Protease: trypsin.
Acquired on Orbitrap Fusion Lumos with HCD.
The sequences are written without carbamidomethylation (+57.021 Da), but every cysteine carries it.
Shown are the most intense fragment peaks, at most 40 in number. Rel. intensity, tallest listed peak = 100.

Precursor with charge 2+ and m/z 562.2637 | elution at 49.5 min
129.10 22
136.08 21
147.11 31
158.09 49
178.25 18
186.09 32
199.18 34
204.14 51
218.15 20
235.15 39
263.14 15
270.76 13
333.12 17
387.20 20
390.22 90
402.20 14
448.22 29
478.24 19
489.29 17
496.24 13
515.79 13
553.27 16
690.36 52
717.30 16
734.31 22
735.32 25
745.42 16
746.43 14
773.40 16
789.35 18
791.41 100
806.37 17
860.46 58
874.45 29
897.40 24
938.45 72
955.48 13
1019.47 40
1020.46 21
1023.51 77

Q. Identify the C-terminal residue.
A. K, lysine.

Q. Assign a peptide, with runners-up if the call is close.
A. NAM(+15.99)TSNVWGK (confident)

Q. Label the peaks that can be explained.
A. 791.41 y7 | 390.22 y3 | 938.45 y8 | 690.36 y6 | 204.14 y2 | 158.09 a2 | 186.09 b2 | 147.11 y1 | 874.45 y8-CH4SO | 734.31 b7 | 129.10 y1-H2O | 387.20 y7-H2O 2+ | 489.29 y4 | 333.12 b3 | 717.30 b7-NH3 | 773.40 y7-H2O | 553.27 parent-H2O 2+ | 402.20 int(TSNV) | 496.24 y9-H2O 2+

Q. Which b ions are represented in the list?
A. b2, b3 and b7.

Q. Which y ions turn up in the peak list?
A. y1, y2, y3, y4, y6, y7 and y8.

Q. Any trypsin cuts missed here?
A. Count: 0.

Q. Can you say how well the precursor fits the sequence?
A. Taking 562.2637 as the calculated m/z, the error equals 0.0 ppm.